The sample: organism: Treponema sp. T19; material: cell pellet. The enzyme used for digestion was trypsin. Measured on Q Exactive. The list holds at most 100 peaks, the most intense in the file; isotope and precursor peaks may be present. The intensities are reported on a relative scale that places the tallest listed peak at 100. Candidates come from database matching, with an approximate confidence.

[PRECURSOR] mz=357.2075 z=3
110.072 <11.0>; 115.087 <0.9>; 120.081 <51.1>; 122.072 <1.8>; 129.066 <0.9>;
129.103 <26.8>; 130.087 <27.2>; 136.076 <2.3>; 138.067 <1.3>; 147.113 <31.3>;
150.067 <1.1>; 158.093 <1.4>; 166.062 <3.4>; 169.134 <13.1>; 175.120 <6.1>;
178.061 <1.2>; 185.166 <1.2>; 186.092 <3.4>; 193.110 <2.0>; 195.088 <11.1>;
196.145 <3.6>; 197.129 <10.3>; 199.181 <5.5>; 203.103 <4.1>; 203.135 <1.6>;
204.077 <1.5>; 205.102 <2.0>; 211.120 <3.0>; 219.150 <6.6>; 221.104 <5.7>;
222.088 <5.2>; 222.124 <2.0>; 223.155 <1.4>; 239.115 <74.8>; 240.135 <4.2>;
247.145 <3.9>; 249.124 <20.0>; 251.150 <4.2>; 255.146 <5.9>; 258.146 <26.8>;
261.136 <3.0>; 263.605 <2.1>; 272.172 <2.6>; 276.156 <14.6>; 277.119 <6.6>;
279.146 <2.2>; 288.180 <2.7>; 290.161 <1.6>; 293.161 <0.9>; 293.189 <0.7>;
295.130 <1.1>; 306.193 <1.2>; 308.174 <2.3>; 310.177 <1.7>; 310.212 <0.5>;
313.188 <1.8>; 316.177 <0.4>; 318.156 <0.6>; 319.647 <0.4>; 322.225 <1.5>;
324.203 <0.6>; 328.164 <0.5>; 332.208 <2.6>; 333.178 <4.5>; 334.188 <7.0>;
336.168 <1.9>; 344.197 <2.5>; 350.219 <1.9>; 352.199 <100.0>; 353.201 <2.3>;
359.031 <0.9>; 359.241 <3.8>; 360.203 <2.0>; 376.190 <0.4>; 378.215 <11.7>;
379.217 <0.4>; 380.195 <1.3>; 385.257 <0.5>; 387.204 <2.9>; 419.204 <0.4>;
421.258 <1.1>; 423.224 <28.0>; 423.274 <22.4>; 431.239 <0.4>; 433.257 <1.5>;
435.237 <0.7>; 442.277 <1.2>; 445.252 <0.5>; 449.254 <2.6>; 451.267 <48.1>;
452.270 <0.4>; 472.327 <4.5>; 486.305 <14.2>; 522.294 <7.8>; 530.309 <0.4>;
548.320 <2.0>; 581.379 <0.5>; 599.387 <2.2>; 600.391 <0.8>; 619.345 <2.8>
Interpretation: THLVPVFEK (near certain, 99%)
Modifications: none
Elemental formula: C51H80N12O13
Calculated monoisotopic mass: 1068.5968 Da
Matched intensity: 78%
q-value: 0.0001
Protein match: Ion-translocating oxidoreductase complex subunit C (rnfC, A0AA87NSQ2)
Observed mass: 1068.601 Da
Order not fixed by the main ion series: T1-H2
Peaks accounted for:
110.072 → immonium H
120.081 → immonium F
129.103 → y1-18
130.087 → y1-17
147.113 → y1
169.134 → int(VP-28)
197.129 → int(VP)
211.120 → a2
219.150 → int(VF-28)
221.104 → b2-18
223.155 → int(HL-28)
239.115 → b2
247.145 → int(VF)
249.124 → int(FE-28)
251.150 → int(HL)
258.146 → y2-18
276.156 → y2
277.119 → int(FE)
310.177 → y5^2
310.212 → int(LVP)
334.188 → b3-18
344.197 → int(PVF)
350.219 → int(HLV)
352.199 → b3
353.201 → b3 M+1
376.190 → int(VFE)
423.224 → y3
423.274 → a4
433.257 → b4-18
451.267 → b4
452.270 → b4 M+1
522.294 → y4
530.309 → b5-18
548.320 → b5
619.345 → y5